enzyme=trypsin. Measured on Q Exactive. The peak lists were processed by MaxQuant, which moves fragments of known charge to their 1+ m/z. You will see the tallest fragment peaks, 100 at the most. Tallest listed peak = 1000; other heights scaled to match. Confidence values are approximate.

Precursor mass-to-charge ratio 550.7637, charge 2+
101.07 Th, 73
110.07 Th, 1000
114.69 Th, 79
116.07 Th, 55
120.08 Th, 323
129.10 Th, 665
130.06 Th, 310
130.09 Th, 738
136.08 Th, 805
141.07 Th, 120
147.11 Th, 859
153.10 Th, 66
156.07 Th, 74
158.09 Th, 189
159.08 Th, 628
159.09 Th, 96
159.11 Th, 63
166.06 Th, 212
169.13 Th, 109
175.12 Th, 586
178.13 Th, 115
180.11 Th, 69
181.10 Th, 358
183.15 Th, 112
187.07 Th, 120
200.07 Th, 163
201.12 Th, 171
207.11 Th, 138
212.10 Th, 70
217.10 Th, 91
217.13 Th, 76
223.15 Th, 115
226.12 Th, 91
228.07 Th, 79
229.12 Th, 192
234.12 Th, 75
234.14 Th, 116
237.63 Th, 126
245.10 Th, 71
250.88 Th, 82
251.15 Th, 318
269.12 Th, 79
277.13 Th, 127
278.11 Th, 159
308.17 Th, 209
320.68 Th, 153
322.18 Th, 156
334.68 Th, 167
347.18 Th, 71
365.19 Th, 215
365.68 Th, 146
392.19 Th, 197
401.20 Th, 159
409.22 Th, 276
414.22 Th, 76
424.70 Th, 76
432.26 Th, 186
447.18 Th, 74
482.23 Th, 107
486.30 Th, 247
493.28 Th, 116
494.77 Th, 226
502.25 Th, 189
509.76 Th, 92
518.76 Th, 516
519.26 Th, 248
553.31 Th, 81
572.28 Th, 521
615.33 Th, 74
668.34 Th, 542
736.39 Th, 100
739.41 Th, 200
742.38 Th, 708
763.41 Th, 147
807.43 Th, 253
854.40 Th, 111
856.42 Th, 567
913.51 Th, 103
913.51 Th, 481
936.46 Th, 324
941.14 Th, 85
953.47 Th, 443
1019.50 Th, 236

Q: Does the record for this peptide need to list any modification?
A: Yes: oxidation on M1.

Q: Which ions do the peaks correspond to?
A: {"y1 +R": 175.12, "y2 +F": 322.18, "y3 +S": 409.22, "y4 +Y": 572.28, "y6 +GL": 742.38, "y7 +N": 856.42, "y8 +P": 953.47, "b2 +M[+15.9949]P": 245.10, "y1-NH3": 158.09, "y3-NH3": 392.19, "y5-NH3": 668.34, "y5-NH3^2": 334.68, "y8-NH3": 936.46, "b2-CH4SO": 181.10, "a2": 217.10, "parent-CH4SO^2": 518.76, "internal PNG": 269.12, "imm F": 120.08, "imm Y": 136.08}

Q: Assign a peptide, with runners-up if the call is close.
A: M[+15.9949]PNGLYSFR
Confidence: 99%

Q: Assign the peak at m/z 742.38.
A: mz=742.38; ion=y6; description=the last 6 residues (GLYSFR), charge 1+

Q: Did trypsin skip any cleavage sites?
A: Missed cleavages: none.